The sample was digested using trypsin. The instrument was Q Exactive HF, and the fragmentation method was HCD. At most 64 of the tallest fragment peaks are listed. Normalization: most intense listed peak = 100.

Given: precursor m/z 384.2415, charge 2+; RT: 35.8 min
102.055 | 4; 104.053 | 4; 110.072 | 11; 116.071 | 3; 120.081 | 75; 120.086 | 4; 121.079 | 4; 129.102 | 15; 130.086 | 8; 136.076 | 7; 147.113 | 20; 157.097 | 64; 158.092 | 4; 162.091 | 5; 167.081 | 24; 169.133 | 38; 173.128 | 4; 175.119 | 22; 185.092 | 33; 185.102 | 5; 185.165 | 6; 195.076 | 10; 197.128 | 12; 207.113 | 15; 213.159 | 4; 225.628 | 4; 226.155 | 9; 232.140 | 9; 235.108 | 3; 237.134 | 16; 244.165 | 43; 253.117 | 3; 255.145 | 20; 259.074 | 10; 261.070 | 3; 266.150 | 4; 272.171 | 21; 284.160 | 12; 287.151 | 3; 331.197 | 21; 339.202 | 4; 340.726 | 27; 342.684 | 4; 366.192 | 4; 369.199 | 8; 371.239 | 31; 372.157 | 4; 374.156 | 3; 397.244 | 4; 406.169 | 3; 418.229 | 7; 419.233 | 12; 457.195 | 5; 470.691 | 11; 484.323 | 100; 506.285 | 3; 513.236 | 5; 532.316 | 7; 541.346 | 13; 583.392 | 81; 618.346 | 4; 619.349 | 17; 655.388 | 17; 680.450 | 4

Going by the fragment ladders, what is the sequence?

The precursor's neutral mass is 766.468 Da, given m/z 384.2415 and charge 2+.

In the y series, reading runs from the C-terminus and begins at water plus a proton (19.018):
y1 175.119: +156.101 = R
y2 272.171: +97.052 = P
y3 371.239: +99.068 = V
y4 484.323: +113.084 = L/I
y5 583.392: +99.069 = V
y6 680.450: +97.058 = P
Going from the last y ion to the whole peptide (MH+): 87.03 = S

Here is the b series, read from the N-terminus and starting from a proton (1.007):
b2 185.092: +184.085 = a gap, perhaps P + S
b3 284.160: +99.068 = V
b4 397.244: +113.084 = L/I
Delta (MH+ - H2O - last b): 352.22 = an unassigned stretch

Spectrum assigned to SPVLVPR (calc. 766.470 Da). The masses do not tell L from I, so that choice is not read from the ladders.

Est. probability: 0.95
Peak identities:
157.097: a(2)
158.092: y(1)-NH3
167.081: b(2)-H2O
169.133: internal PV-CO
175.119: y(1)
185.092: b(2)
185.165: internal VL-CO
197.128: internal PV
213.159: internal VL
255.145: y(2)-NH3
266.150: b(3)-H2O
272.171: y(2)
284.160: b(3)
340.726: y(6)++
371.239: y(3)
397.244: b(4)
484.323: y(4)
583.392: y(5)
680.450: y(6)